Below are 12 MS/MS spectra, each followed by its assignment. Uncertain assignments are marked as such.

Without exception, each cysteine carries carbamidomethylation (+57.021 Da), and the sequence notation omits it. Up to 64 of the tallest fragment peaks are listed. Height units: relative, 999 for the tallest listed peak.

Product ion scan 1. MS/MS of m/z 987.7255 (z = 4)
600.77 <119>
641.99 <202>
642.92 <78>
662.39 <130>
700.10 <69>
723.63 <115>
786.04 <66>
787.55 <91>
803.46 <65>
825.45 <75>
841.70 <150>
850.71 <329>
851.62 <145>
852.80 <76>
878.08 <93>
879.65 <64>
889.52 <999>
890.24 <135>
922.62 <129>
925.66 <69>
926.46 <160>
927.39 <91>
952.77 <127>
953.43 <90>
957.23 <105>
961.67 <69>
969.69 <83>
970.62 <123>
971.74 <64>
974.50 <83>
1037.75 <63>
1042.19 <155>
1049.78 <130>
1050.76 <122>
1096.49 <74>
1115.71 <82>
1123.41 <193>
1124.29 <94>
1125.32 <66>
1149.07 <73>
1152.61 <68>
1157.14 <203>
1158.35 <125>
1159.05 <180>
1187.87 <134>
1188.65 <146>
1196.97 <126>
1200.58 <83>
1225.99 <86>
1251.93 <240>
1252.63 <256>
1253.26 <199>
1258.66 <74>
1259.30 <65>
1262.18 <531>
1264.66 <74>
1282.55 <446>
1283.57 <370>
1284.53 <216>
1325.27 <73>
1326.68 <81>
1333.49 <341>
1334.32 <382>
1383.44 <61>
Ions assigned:
y6 662.39
y7 825.45
y8 926.46
y11 1282.55
y11++ 641.99
y12++ 723.63
y13++ 787.55
y15++ 925.66
b18++ 957.23
b24++ 1333.49
b24+++ 889.52
y11-H2O 1264.66
y8 iso1 927.39
y11 iso1 1283.57
Peptide matches:
1. AHDLVAAQQLKPVTN[+0.9840]LPDDAFEQYPMQTYGEDSVR | 30%
2. AHDLVAAQ[+0.9840]QLKPVTNLPDDAFEQYPMQTYGEDSVR | 20%
3. AHDLVAAQQ[+0.9840]LKPVTNLPDDAFEQYPMQTYGEDSVR | 20%
4. AHDLVAAQQLKPVTNLPDDAFEQYPMQTYGEDSVR with an M+1 precursor | 5%
Neutral mass: 3946.873 Da

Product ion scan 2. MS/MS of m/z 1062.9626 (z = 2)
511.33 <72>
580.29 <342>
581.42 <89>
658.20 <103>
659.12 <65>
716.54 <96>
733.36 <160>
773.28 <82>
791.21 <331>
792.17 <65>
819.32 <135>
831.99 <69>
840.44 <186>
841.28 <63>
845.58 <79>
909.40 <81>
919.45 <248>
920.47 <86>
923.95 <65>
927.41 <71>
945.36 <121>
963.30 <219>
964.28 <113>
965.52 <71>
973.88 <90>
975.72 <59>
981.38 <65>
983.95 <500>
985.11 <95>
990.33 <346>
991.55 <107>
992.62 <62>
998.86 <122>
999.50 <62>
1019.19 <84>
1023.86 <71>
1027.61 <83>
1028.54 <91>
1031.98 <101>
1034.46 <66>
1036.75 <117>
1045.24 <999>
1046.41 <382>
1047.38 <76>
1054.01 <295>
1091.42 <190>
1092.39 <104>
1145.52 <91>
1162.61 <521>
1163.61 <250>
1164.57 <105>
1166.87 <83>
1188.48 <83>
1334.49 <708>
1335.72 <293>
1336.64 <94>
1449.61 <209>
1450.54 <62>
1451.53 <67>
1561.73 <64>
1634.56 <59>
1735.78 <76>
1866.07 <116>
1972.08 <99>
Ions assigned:
y6 733.36
y8 919.45
y9 990.33
y10 1091.42
y11 1162.61
y13 1334.49
y14 1449.61
y16++ 840.44
y19++ 983.95
y20++ 1027.61
b8 791.21
b10 963.30
b11 1034.46
b17 1634.56
b18 1735.78
y11-NH3 1145.52
y15-NH3 1561.73
b7-H2O 658.20
b8-H2O 773.28
b10-H2O 945.36
b13-H2O 1188.48
prec-H2O++ 1054.01
b8 iso1 792.17
y8 iso1 920.47
b10 iso1 964.28
y10 iso1 1092.39
y11 iso1 1163.61
y14 iso1 1450.54
Peptide matches:
1. ASGTETEN[+0.9840]GDATAGENKTENK | 99%
Neutral mass: 2123.911 Da
Residues the ladder does not order: G3-E5, T6-E7, G9-D10, G14-E15, N16-K17, E19-K21

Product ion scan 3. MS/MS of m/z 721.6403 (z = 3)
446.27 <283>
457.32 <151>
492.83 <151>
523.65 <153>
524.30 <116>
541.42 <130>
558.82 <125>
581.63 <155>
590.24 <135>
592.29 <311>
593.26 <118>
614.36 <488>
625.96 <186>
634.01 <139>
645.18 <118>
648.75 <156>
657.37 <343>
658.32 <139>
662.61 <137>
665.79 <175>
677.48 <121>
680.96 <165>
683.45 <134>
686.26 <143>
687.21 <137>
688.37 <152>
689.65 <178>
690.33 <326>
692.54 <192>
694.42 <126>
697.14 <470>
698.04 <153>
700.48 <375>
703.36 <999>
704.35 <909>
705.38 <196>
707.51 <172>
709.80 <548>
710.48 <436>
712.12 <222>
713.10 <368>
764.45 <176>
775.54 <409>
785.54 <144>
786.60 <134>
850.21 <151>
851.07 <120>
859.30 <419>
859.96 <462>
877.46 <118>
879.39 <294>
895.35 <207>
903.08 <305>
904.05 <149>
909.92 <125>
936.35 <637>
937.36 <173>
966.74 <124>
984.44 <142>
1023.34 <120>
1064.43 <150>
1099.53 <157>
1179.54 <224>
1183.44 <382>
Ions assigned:
y5 592.29
y6 707.51
y7 764.45
y8 879.39
y9 936.35
y10 1064.43
y11 1179.54
y11++ 590.24
y12++ 625.96
y15++ 775.54
y17++ 859.30
y18++ 903.08
b4 446.27
b9++ 457.32
b10 984.44
b10++ 492.83
b11 1099.53
b14++ 700.48
b11-H2O++ 541.42
b6 or b12++ 614.36
y5 iso1 593.26
y9 iso1 937.36
Peptide matches:
1. DDKSPAGNQADQGN[+0.9840]GDQTTDK | 98%
Neutral mass: 2161.899 Da
Residues the ladder does not order: D1-K3, P5-A6, G7-Q9, Q17-K21

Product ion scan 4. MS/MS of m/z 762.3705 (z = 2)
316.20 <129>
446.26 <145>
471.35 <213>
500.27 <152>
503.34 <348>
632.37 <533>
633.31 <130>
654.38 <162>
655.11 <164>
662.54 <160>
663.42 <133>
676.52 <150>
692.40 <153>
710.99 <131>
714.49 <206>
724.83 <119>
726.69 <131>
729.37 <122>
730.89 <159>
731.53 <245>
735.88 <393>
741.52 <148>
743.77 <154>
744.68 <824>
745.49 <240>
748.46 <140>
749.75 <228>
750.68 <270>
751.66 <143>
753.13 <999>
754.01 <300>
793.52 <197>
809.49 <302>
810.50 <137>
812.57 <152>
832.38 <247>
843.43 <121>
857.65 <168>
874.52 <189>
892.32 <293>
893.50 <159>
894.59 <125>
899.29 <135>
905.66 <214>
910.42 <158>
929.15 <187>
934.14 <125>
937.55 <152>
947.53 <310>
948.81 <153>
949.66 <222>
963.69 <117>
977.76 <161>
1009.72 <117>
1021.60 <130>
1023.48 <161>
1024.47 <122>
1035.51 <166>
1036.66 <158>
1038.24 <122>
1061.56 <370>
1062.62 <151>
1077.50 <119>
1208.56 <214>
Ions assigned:
y4 446.26
y7 809.49
y8 910.42
y9 1023.48
b5 500.27
b7 714.49
b10 1077.50
b8-H2O 843.43
prec-H2O++ 753.13
y7 iso1 810.50
y9 iso1 1024.47
Peptide matches:
1. DDVAVITFDTPDSK with an M+1 precursor | 65%
Neutral mass: 1522.726 Da (M+1 peak)

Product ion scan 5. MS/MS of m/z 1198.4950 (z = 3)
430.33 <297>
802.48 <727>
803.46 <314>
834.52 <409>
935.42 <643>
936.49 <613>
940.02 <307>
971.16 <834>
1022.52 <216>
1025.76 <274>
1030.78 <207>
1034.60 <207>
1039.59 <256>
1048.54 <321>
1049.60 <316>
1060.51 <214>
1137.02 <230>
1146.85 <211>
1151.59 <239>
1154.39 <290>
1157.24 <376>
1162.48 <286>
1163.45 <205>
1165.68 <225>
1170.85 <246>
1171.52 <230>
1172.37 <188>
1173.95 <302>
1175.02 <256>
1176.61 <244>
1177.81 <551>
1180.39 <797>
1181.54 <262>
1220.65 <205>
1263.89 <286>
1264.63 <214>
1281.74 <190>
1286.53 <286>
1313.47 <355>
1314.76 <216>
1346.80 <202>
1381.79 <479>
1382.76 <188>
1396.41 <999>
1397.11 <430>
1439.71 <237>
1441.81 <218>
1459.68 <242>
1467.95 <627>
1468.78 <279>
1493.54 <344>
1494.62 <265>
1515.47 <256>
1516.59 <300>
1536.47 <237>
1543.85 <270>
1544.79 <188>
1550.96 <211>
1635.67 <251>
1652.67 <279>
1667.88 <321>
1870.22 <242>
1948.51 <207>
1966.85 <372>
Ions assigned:
y7 802.48
y9 1022.52
y10 1151.59
y17++ 971.16
y18++ 1039.59
y20++ 1170.85
y22++ 1263.89
y23++ 1313.47
y24++ 1381.79
y26++ 1467.95
y30+++ 1137.02
b14 1515.47
b15 1652.67
b17++ 940.02
b19++ 1025.76
b21++ 1157.24
b24++ 1314.76
b25++ 1396.41
b28++ 1550.96
y7 iso1 803.46
Peptide matches:
1. AIDDEDGDHVGEFDHPEGDFDEEGYPVIGTCR with an M+1 precursor | 90%
Neutral mass: 3592.463 Da (M+1 peak)
Residues the ladder does not order: A1-I2, D3-D6, G7-D8, G11-E12, F13-D14, P16-E17, G18-D19, F20-D21, P26-I28, G29-R32

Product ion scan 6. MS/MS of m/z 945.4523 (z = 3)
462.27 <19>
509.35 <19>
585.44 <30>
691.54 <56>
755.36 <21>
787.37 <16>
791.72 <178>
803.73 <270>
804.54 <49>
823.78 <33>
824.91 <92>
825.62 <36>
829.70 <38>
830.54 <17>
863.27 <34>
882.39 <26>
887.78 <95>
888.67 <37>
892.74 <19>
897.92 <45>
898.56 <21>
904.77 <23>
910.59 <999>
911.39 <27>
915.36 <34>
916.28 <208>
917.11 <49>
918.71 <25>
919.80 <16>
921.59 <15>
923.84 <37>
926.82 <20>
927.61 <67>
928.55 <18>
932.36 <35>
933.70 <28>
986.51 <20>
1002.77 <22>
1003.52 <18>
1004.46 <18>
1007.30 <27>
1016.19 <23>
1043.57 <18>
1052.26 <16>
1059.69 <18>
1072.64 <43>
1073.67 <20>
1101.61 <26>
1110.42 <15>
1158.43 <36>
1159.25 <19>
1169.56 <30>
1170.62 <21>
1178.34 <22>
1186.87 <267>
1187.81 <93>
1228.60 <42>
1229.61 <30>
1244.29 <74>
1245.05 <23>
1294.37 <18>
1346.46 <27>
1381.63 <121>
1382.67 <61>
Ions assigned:
y10 1169.56
y10++ 585.44
y14++ 803.73
y16++ 887.78
y17++ 916.28
y22++ 1186.87
y22+++ 791.72
y23++ 1244.29
y25++ 1346.46
y26++ 1381.63
b9 932.36
b13 1228.60
y10 iso1 1170.62
b13 iso1 1229.61
Peptide matches:
1. AAGFDPMNQAGPAPPLEPKPEESPEEK with an M+1 precursor | 90%
Neutral mass: 2833.335 Da (M+1 peak)
Residues the ladder does not order: G3-F4, P6-Q9, P12-A13, P14-E17, P18-K27

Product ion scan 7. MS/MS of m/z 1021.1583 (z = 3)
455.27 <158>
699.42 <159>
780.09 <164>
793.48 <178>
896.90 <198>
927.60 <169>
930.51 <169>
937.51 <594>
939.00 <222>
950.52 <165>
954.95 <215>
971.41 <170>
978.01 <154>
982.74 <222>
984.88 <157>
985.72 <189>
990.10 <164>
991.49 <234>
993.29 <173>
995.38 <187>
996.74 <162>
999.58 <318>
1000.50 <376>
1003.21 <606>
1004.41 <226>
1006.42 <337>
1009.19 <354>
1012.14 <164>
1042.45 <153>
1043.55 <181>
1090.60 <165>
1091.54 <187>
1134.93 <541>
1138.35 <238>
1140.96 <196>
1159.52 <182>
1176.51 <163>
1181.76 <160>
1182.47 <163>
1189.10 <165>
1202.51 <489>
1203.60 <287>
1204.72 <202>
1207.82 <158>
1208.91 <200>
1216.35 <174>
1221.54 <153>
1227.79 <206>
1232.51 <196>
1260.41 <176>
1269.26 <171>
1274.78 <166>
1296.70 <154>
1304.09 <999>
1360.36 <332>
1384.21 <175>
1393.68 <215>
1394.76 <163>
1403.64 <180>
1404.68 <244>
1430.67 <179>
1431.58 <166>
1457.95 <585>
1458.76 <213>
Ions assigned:
y5 699.42
y7 927.60
y8 1042.45
y9 1202.51
y11 1430.67
y12++ 780.09
y17++ 1091.54
y18++ 1134.93
y21++ 1304.09
y22++ 1360.36
b4 455.27
b7 793.48
b9 995.38
b12 1404.68
b16++ 930.51
b24++ or y24-H2O++ 1457.95
y9 iso1 1203.60
y11 iso1 1431.58
Peptide matches:
1. ELVLPQLSDM[+15.9949]N[+0.9840]FVQDLCDDLYELFK | 60%
2. ELVLPQLSDM[+15.9949]NFVQDLCDDLYELFK with an M+1 precursor | 15%
3. ELVLPQLSDM[+15.9949]NFVQ[+0.9840]DLCDDLYELFK | 10%
Neutral mass: 3060.453 Da

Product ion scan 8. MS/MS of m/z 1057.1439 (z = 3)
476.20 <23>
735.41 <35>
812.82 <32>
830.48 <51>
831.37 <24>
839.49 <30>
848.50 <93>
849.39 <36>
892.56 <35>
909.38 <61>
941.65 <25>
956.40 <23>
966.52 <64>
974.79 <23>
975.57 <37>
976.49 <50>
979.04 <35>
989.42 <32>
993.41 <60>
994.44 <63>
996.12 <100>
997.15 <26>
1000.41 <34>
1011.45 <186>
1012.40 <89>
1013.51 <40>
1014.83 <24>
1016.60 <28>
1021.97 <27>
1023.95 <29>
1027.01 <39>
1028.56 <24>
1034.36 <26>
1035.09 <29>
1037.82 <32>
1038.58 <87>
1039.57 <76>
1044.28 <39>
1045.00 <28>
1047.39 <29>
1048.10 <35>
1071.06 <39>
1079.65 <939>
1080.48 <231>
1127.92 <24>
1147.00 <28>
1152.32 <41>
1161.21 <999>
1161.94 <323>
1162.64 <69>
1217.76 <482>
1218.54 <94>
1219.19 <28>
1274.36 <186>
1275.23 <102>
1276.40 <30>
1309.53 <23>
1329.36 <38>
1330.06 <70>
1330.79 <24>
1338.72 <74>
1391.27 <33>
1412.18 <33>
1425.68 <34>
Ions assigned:
y16++ 966.52
y18++ 1079.65
y19++ 1161.21
y20++ 1217.76
y21++ 1274.36
b7 735.41
b8 848.50
b9 1011.45
b5-H2O 476.20
b8-H2O 830.48
b8 iso1 849.39
b9 iso1 1012.40
Peptide matches:
1. GDSSFQLLYPEDM[+15.9949]EENDLEEATHIIEK with an M+1 precursor | 40%
2. GDSSFQLLYPEDM[+15.9949]EEN[+0.9840]DLEEATHIIEK | 35%
Neutral mass: 3168.410 Da (M+1 peak)

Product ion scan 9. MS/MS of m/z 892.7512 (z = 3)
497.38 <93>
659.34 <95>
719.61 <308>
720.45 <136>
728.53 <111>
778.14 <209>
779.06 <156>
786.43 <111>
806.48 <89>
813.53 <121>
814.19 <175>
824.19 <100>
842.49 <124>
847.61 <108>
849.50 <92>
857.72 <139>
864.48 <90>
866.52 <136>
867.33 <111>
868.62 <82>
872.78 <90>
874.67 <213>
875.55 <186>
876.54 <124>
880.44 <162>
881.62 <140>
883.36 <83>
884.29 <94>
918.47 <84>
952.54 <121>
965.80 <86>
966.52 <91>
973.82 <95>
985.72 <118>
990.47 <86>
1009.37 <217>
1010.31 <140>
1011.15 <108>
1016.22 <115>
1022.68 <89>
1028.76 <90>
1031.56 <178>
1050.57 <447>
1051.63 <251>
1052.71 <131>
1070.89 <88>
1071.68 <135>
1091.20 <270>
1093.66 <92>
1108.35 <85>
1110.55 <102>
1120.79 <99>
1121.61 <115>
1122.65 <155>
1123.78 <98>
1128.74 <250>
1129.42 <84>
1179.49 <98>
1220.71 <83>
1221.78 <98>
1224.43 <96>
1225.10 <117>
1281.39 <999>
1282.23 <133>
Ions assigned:
y6 659.34
y7 806.48
y9 1050.57
y10 1121.61
y11 1220.71
b12++ 728.53
b13++ 778.14
b14++ 813.53
b12-H2O++ 719.61
y9 iso1 1051.63
Peptide matches:
1. CDGMVDEWVVTYVAPFFGMNPLK with an M+1 precursor | 60%
2. DLKDYPDAIPNFVMSSFAEFCIP | 20%
Neutral mass: 2675.232 Da (M+1 peak)

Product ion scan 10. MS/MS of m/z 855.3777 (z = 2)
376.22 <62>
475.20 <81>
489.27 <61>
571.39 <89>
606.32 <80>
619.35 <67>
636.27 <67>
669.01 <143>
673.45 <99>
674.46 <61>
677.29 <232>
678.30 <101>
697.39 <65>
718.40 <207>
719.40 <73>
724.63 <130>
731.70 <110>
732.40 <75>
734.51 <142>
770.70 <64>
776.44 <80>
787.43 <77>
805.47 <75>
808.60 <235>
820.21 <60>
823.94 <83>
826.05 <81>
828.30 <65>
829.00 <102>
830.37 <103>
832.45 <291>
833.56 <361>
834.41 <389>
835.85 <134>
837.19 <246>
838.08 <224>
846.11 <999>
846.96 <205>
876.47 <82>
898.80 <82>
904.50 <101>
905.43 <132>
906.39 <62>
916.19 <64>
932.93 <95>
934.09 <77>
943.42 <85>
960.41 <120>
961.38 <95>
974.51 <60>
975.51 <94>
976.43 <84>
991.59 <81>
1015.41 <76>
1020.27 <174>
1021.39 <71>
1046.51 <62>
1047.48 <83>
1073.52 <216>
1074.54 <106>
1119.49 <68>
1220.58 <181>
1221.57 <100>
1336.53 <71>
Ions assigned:
y4 475.20
y5 606.32
y6 677.29
y7 776.44
y8 905.43
y9 1020.27
y10 1119.49
y12 1336.53
y12++ 669.01
y13++ 734.51
b7-NH3 787.43
b9-NH3 1015.41
prec-H2O++ 846.11
y6 iso1 678.30
y8 iso1 906.39
y9 iso1 1021.39
Peptide matches:
1. QLMGCVDEVAMDANR with an M+1 precursor | 98%
Neutral mass: 1708.741 Da (M+1 peak)
Residues the ladder does not order: Q1-L2, G4-C5, D12-R15

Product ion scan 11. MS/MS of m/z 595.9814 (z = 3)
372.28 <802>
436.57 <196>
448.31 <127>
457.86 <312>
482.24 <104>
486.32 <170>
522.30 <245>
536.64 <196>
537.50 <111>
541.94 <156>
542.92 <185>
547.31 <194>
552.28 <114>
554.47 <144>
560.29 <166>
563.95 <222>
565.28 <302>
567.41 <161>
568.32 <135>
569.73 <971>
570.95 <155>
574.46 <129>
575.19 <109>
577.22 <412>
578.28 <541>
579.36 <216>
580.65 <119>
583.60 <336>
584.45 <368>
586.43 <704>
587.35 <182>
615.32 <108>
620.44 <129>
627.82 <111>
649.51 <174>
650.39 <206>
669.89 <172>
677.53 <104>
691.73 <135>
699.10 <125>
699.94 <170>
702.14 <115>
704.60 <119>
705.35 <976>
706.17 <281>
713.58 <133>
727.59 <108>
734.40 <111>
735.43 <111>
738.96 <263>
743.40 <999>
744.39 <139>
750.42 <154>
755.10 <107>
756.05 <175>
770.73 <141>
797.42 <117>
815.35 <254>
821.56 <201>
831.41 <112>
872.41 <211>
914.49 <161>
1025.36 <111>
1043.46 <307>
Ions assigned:
y4 448.31
y5 547.31
y7 743.40
y7++ 372.28
y8 872.41
y10++ 542.92
y11++ 586.43
b5 615.32
b7 815.35
b8 914.49
b8++ 457.86
b9 1043.46
b9++ 522.30
b11++ 620.44
b12++ 669.89
b13++ 734.40
b7-H2O 797.42
b4 or y9++ 486.32
y7 iso1 744.39
Peptide matches:
1. LSVWESLVEPVVEN[+0.9840]GK | 95%
Neutral mass: 1784.922 Da
Residues the ladder does not order: L1-E5, P10-V11, N14-K16

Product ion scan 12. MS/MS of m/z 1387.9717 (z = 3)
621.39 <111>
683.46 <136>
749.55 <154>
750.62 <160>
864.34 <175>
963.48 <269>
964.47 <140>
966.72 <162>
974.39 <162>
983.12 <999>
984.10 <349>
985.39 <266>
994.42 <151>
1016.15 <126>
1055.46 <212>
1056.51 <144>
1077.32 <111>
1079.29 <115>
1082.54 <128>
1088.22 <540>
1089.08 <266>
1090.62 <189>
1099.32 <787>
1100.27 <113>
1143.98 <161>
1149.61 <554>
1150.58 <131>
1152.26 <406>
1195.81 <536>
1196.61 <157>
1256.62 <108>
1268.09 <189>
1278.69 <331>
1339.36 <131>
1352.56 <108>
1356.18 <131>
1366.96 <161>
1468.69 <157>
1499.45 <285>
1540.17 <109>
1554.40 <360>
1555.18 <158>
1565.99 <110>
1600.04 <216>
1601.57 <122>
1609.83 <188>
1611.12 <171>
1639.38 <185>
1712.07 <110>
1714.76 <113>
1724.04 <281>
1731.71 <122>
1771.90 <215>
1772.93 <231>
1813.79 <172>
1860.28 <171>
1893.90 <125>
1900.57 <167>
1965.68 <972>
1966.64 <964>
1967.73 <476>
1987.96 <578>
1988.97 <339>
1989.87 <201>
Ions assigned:
y8 864.34
y9 963.48
y11 1149.61
y12 1278.69
y15 1609.83
y18++ 983.12
y20++ 1088.22
y21++ 1152.26
y22++ 1195.81
y30++ 1554.40
y31++ 1611.12
y32++ 1639.38
b10 1055.46
b20 1987.96
b20++ 994.42
b22++ 1099.32
b37++ 1900.57
b22-H2O++ 1090.62
b25-H2O++ 1268.09
b18 or b34++ 1771.90
b35-NH3++ or b35-H2O++ 1813.79
y9 iso1 964.47
b10 iso1 1056.51
y11 iso1 1150.58
b20 iso1 1988.97
Peptide matches:
1. FKTPENPAGLGGEVSSTVSQ[+0.9840]PIPEESEDEGEVDETGVESK | 35%
2. FKTPEN[+0.9840]PAGLGGEVSSTVSQPIPEESEDEGEVDETGVESK | 30%
Neutral mass: 4160.893 Da

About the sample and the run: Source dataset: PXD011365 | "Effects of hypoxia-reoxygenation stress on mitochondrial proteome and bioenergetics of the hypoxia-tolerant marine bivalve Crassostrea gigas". Sample organism: Magallana gigas. Proteins were subjected to digestion with trypsin. Low-resolution MS/MS; allow 0.5 m/z on fragment masses.